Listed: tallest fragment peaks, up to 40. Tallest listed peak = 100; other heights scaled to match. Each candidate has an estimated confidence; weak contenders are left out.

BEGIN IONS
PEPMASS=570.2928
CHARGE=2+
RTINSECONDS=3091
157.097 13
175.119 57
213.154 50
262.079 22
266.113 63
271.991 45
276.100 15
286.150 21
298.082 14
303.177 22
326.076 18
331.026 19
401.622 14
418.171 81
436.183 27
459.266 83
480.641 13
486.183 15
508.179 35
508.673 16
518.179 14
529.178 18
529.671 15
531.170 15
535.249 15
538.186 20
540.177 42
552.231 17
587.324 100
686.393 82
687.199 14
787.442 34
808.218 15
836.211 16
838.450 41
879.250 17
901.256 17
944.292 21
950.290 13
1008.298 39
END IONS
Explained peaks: y1 = 175.119; y2 = 303.177; y4 = 459.266; y5 = 587.324; y6 = 686.393; y7 = 787.442; b3 = 266.113; y2-NH3 = 286.150; b5-H2O = 436.183; b6-H2O = 535.249; int(GV) = 157.097
Proposed peptide: [-17.0265]-QGPSTVQGVQR
Estimated confidence: firm
Modifications: cyclisation to pyroglutamate on the N-terminus
Precursor mass error: -1.8 ppm
Backbone bonds with an ion: 7 of 10
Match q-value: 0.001
Precursor neutral mass: 1138.571 Da
Stretches of unproven order: Q1-P3, G8-V9

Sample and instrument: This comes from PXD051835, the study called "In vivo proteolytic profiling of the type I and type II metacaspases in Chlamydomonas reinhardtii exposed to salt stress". The sample comes from Chlamydomonas reinhardtii. The sample: material: cells; extract: N-terminal peptides enriched by strong cation exchange; mix: wild type (light label) and metacaspase mutant (heavy label). The sample was digested using trypsin. Data were collected with HCD fragmentation on Q Exactive HF.